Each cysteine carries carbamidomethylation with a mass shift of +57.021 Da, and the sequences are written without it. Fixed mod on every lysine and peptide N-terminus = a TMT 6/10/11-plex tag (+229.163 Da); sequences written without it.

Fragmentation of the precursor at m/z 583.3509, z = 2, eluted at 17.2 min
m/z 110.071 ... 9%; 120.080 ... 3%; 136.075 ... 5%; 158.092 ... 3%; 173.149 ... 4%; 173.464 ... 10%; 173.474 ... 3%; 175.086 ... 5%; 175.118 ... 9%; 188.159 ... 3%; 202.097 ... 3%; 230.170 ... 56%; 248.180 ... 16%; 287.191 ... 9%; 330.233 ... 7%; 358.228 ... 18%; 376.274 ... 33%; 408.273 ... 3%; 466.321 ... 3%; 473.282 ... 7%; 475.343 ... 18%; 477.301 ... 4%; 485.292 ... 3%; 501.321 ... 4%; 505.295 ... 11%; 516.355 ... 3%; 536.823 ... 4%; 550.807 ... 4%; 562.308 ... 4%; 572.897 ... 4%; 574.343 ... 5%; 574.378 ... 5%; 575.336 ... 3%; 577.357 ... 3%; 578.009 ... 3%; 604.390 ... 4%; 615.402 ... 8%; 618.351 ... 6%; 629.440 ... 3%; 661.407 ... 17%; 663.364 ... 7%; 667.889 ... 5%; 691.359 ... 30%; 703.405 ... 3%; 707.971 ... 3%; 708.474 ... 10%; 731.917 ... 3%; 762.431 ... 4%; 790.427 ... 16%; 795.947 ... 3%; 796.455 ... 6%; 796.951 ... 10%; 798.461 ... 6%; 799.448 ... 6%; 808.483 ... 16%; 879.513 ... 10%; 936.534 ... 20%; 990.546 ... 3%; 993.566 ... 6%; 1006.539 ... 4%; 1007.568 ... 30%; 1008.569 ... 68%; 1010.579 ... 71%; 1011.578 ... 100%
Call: GAFGEVK - 0.99
Formula: C48[13C]8H90N10[15N]2O14
Monoisotopic mass: 1164.6909 Da
Mass error: -3.1 ppm
Explained intensity: 33%
Backbone bonds with an ion: 6 of 6
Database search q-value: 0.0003
Source protein: non-specific serine/threonine protein kinase (CTHT_0034970, G0S6N1)
Measured neutral mass: 1164.687 Da
Residues whose order the peaks leave open: none
Explained peaks: 230.170 -> cleaved tag, 376.274 -> y1, 691.359 -> b5, 358.228 -> b2, 475.343 -> y2, 661.407 -> y4, 790.427 -> b6, 505.295 -> b3, 879.513 -> y6, 287.191 -> b1, 330.233 -> a2, 663.364 -> a5, 574.343 -> prec-18^2, 604.390 -> y3, 762.431 -> a6, 477.301 -> a3, 120.080 -> Imm-F

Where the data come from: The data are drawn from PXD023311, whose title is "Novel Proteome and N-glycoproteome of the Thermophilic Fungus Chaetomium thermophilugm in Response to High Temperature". Material from Thermochaetoides thermophila was analysed. Protein cleavage by trypsin. Instrument: Q Exactive Plus (fragmentation by HCD).